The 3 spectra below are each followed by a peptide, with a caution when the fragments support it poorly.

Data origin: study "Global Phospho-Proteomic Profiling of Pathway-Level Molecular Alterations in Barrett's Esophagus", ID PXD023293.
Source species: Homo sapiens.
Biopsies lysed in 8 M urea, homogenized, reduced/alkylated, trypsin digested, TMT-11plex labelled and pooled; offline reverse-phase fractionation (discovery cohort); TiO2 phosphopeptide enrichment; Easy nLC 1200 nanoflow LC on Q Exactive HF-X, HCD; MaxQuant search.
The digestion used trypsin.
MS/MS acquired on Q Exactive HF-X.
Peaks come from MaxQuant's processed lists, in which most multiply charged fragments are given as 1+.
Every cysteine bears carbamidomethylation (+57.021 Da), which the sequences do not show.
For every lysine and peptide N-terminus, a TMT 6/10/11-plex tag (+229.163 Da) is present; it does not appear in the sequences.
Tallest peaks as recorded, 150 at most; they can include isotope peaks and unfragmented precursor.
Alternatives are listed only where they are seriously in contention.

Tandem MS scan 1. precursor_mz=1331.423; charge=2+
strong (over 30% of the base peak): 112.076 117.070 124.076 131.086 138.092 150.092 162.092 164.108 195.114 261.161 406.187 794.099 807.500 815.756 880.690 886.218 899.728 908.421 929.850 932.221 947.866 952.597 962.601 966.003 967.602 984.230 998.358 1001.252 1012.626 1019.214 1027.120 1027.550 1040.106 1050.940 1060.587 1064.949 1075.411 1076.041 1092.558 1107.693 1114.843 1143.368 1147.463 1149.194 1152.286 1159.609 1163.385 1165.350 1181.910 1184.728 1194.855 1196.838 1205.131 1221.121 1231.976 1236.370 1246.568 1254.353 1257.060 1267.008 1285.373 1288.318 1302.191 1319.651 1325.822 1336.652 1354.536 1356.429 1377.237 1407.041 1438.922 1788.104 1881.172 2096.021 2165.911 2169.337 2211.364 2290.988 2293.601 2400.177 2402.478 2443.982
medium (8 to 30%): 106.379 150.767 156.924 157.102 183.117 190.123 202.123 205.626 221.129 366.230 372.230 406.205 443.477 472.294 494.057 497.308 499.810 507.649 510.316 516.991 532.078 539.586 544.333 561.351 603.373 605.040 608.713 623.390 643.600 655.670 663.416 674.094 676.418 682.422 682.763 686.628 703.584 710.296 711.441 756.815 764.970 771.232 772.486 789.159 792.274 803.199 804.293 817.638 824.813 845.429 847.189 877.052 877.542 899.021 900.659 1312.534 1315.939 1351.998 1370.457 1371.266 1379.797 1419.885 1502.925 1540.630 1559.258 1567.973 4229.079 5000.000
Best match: no peptide assigned
Neutral mass: 2660.831 Da

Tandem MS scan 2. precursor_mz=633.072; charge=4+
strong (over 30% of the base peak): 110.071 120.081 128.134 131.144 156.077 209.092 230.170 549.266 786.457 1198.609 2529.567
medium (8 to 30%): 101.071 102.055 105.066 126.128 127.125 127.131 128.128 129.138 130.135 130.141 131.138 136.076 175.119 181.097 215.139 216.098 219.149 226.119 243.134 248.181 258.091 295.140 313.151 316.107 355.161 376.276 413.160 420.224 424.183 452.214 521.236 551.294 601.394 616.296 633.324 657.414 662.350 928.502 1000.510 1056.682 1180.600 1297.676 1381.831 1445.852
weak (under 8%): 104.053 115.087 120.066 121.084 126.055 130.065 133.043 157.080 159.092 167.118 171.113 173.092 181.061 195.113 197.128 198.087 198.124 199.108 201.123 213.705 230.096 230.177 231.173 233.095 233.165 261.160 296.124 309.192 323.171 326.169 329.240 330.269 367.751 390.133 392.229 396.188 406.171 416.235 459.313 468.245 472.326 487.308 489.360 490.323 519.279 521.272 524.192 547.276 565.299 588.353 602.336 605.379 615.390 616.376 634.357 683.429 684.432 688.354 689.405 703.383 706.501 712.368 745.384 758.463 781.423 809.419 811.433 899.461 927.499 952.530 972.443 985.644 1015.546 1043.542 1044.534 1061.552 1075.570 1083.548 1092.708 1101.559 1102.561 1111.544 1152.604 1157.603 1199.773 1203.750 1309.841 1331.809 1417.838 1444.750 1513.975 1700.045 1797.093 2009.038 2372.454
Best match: unidentified
Neutral mass: 2528.259 Da

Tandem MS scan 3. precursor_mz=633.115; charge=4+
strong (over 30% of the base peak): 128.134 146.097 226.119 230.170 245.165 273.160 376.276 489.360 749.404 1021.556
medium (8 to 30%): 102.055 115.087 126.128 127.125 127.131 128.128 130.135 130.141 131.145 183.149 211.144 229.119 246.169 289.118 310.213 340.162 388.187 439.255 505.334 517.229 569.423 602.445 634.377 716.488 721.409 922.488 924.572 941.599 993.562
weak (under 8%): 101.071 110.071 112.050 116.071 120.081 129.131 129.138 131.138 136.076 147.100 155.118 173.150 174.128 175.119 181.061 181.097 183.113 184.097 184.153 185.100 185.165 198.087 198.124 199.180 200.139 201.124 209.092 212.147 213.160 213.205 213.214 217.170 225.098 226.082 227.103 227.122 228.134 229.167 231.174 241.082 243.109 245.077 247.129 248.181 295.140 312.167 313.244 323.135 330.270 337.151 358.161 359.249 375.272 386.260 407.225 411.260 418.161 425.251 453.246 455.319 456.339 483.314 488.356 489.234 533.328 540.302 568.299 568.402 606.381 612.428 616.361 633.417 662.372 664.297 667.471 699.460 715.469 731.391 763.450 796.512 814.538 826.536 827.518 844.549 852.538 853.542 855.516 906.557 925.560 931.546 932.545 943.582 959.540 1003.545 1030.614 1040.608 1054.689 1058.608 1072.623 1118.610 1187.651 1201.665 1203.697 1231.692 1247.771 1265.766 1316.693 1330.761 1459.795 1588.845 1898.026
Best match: no reliable match
Neutral mass: 2528.431 Da